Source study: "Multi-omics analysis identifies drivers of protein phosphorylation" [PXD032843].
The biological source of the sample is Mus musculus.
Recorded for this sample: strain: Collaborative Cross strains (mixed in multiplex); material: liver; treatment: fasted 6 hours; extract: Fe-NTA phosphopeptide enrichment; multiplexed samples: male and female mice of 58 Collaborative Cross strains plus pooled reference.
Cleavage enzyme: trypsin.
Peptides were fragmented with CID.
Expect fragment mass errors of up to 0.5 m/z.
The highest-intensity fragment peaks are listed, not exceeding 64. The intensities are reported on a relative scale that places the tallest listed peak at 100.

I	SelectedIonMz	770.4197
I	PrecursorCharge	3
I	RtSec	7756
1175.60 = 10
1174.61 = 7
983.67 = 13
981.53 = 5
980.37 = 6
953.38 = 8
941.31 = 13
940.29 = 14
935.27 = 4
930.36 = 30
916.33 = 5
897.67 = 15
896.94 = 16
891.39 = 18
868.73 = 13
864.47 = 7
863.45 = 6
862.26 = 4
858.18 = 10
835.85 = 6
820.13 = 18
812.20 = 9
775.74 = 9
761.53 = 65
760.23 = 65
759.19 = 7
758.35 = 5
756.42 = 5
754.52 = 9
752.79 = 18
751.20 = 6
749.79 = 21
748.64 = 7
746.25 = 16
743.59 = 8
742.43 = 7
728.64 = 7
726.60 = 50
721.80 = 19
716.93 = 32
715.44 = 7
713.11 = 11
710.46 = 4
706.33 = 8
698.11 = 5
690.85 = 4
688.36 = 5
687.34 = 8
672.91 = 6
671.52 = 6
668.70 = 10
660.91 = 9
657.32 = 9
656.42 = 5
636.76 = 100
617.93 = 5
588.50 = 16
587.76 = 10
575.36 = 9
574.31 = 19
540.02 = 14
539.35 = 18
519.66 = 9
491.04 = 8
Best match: (+229.16)-NDMAVPT(+79.97)PPPPPVLPTK(+229.16) - 99%
PTMs: a TMT 6/10/11-plex tag on the N-terminus, phosphorylation on T7 and a TMT 6/10/11-plex tag on K17 | Mass error: +2.8 ppm | Cleavages seen: 7 of 16 | From protein: Mediator of RNA polymerase II transcription subunit 15 (Med15, Q924H2) | Organism: Mus musculus | Measured neutral mass: 2308.237 Da
Explained peaks: 519.66: b8-H3PO4²⁺ or b7²⁺; 539.35: y8²⁺; 574.31: y3; 575.36: y3 13C; 587.76: y9²⁺; 636.76: y10²⁺; 687.34: y4; 726.60: y12-H3PO4²⁺ or y11²⁺; 742.43: b5-H2O; 760.23: b5; 775.74: y12²⁺; 812.20: b13²⁺; 868.73: b14²⁺; 983.67: y16²⁺; 1174.61: y9